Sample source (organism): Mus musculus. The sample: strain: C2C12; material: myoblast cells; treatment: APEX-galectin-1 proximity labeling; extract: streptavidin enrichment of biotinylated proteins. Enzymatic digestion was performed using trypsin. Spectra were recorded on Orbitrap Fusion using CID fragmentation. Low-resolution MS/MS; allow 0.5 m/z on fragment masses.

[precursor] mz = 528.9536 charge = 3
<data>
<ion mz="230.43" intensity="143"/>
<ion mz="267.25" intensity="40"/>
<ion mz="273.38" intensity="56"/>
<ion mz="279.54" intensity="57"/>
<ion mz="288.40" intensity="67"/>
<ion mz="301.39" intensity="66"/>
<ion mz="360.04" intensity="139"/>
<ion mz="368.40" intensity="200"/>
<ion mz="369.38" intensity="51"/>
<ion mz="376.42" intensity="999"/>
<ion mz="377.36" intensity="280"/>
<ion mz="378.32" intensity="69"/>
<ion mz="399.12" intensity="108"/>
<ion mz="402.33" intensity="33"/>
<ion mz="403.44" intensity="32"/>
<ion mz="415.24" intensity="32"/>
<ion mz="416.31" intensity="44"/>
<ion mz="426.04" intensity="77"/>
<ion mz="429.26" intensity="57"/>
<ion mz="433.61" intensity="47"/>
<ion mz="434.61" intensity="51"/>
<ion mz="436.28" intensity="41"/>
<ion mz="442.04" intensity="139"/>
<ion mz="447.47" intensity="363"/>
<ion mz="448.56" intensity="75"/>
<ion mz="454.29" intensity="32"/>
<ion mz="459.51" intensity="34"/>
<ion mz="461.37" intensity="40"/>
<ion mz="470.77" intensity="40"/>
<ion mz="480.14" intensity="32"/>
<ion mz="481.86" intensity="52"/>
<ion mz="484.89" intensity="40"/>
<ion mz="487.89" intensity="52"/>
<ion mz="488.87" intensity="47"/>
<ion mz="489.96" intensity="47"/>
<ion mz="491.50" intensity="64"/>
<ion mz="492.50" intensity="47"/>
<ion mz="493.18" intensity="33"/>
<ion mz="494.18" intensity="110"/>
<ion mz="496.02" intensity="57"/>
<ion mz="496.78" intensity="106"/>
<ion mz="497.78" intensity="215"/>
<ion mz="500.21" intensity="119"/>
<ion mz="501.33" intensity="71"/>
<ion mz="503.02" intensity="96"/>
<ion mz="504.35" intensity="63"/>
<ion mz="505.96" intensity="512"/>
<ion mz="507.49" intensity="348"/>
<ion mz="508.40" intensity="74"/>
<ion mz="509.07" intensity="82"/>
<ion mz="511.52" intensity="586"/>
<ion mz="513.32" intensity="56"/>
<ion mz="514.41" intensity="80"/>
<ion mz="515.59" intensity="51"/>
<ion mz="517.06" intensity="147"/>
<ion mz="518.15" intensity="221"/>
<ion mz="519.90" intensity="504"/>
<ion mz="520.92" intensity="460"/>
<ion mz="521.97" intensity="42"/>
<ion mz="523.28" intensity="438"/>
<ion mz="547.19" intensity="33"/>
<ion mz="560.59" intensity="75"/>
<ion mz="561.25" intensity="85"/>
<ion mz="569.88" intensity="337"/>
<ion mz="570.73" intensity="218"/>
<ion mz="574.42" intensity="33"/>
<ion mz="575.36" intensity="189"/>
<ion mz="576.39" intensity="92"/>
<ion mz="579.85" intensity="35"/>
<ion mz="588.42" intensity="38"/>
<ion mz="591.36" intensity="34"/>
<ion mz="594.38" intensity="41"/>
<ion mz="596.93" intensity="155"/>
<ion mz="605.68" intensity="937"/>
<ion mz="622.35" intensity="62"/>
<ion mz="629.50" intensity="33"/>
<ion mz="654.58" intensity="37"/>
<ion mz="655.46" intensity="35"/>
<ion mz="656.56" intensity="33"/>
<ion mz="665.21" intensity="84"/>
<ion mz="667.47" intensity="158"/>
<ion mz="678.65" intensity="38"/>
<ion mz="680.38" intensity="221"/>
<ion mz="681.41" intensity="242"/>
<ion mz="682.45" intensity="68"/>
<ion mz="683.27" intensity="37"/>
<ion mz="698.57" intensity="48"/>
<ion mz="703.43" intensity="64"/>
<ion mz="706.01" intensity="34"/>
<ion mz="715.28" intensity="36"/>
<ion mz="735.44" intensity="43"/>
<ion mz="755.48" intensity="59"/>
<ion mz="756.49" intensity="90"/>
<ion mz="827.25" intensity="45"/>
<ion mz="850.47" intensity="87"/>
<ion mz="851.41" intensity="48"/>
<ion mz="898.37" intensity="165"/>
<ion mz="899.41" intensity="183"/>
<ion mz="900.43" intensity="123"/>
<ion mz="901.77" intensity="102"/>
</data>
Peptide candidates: {"K[+229.1629]TDEFC[+57.0215]QAK[+229.1629]": 0.70, "something unlisted": 0.30}
Matched peaks: 230.43 -> b2++ | 368.40 -> y4++ | 376.42 -> y1+ | 377.36 -> y1+ isotope | 442.04 -> y5++ | 447.47 -> y2+ | 448.56 -> y2+ isotope | 459.51 -> b2+ | 505.96 -> b6++ | 523.28 -> p-H2O+++ | 569.88 -> b7++ | 574.42 -> b3+ | 575.36 -> y3+ | 576.39 -> y3+ isotope | 605.68 -> b8++ | 703.43 -> b4+ | 735.44 -> y4+ | 850.47 -> b5+ | 851.41 -> b5+ isotope